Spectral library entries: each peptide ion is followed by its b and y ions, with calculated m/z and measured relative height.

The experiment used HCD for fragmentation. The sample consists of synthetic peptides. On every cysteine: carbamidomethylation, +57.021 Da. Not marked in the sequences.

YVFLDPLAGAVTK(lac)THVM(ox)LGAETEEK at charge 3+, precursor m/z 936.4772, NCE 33
147.113	44	y1
263.139	100	b2
276.155	14	y2
410.207	51	b3
506.246	17	y4
523.292	9	b4
706.325	10	y6
763.347	9	y7
780.882	9	y13++
876.431	14	y8
919.492	84	b8
944.970	20	y17++
980.488	20	y18++
1037.030	9	y19++
1047.551	42	b10
1085.557	37	y20++
1259.594	10	y11
1360.641	18	y12
1661.805	15	y14

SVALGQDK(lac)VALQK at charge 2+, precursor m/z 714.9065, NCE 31
147.113	25	y1
187.108	70	b2
258.145	100	b3
275.171	19	y2
371.229	8	b4
388.255	16	y3
428.250	1	b5
459.293	32	y4
501.285	3	y8++
521.282	4	b10++
529.796	8	y9++
556.309	1	b6
558.361	11	y5
577.824	1	b11++
586.338	5	y10++
621.856	1	y11++
641.854	1	b12++
671.336	12	b7
758.477	12	y6
871.452	1	b8
873.504	24	y7
1001.563	7	y8
1041.557	3	b10
1058.584	55	y9
1154.642	2	b11
1171.668	13	y10
1242.705	13	y11

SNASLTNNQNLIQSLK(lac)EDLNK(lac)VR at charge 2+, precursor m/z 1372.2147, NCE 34
175.119	58	y1
202.082	24	b2
273.119	18	b3
274.187	24	y2
360.151	14	b4
474.303	22	y3
574.283	11	b6
588.346	30	y4
701.430	72	y5
816.457	36	y6
945.500	56	y7
1145.616	73	y8
1157.555	12	b11
1258.700	43	y9
1345.732	100	y10
1473.791	78	y11
1586.875	53	y12
1699.959	20	y13
1814.002	19	y14

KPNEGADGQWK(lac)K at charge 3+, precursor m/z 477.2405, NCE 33
147.113	27	y1
226.155	27	b2
235.124	3	b4++
263.635	6	b5++
267.158	4	y3++
299.153	2	b6++
331.187	1	y4++
340.198	7	b3
347.229	83	y2
356.667	5	b7++
359.698	1	y5++
385.177	3	b8++
449.207	1	b9++
469.241	20	b4
481.241	2	y8++
526.262	55	b5
533.308	100	y3
597.299	61	b6
642.304	1	b11++
661.367	7	y4
712.326	37	b7
718.388	18	y5
769.348	19	b8
833.415	11	y6
897.406	9	b9
904.452	1	y7
961.474	1	y8
1083.485	3	b10